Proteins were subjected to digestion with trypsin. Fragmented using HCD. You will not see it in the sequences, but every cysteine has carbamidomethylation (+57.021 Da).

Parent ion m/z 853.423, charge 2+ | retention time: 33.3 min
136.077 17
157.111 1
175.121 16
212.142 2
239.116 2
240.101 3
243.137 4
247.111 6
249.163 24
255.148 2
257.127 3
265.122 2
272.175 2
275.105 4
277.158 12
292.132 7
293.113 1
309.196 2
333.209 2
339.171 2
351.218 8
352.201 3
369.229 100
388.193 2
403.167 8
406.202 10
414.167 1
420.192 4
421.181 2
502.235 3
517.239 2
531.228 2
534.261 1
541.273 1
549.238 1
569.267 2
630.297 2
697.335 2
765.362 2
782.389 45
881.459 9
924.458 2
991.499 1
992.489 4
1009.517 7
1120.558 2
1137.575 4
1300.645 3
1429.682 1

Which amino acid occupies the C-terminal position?
Arginine (R)

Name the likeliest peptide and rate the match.
YLEYQQVPNSDPPR (high, 90%)

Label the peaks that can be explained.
{"175.121": "y1", "272.175": "y2", "369.229": "y3", "782.389": "y7", "881.459": "y8", "1009.517": "y9", "1137.575": "y10", "1300.645": "y11", "1429.682": "y12", "277.158": "b2", "406.202": "b3", "569.267": "b4", "924.458": "b7", "157.111": "y1-H2O", "255.148": "y2-NH3", "351.218": "y3-H2O", "352.201": "y3-NH3", "765.362": "y7-NH3", "991.499": "y9-H2O", "992.489": "y9-NH3", "1120.558": "y10-NH3", "388.193": "b3-H2O", "249.163": "a2", "541.273": "a4", "243.137": "internal LE", "257.127": "internal QQ", "292.132": "internal YQ", "414.167": "internal PNSD", "420.192": "internal YQQ", "534.261": "internal LEYQ", "549.238": "internal EYQQ", "136.077": "immonium Y"}

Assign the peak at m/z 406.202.
m/z 406.202 is identified as b3, representing the first 3 residues (YLE), charge 1+.